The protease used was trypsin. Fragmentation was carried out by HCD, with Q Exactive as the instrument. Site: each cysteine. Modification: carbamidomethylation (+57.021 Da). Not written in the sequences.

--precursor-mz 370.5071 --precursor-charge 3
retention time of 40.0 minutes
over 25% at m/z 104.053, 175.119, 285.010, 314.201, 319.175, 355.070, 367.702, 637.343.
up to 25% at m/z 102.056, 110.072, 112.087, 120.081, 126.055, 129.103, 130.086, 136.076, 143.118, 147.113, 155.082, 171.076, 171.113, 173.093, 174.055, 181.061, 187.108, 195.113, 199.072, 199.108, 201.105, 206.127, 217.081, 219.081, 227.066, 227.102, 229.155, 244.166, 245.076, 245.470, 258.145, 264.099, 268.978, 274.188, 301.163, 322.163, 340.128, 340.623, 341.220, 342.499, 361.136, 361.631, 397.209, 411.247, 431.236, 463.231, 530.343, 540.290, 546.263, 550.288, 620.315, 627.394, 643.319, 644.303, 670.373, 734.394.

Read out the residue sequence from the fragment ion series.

A neutral mass of 1108.499 Da follows from the precursor at m/z 370.5071 with charge 3+.

y series from the C-terminal end, starting value H2O + H+ (19.018):
y1 175.119: +156.101 = R
y2 274.188: +99.069 = V
y3 411.247: +137.059 = H
y4 540.290: +129.043 = E
y5 637.343: +97.053 = P
y6 734.394: +97.051 = P
MH+ - last y ion: 375.11 = an unread stretch

Putting the steps together: [375.11 Da]PPEHVR. This is not a full sequence.

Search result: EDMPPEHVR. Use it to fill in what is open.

375.11 = EDM (calculated 375.110)
Total: 1108.497 Da calculated, 1108.499 Da from the precursor.

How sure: 0.99
Peaks accounted for:
| m/z | ion |
|---|---|
| 175.119 | y1 |
| 274.188 | y2 |
| 411.247 | y3 |
| 206.127 | y3++ |
| 540.290 | y4 |
| 637.343 | y5 |
| 319.175 | y5++ |
| 734.394 | y6 |
| 367.702 | y6++ |
| 245.470 | y6+++ |
| 245.076 | b2 |
| 620.315 | y5-NH3 |
| 227.066 | b2-H2O |
| 102.056 | a1 |
| 217.081 | a2 |
| 195.113 | internal-PP |
| 199.108 | internal-PE-CO |
| 227.102 | internal-PE |
| 463.231 | internal-PEHV |
| 104.053 | imm(M) |
| 110.072 | imm(H) |
| 112.087 | imm(R-NH3) |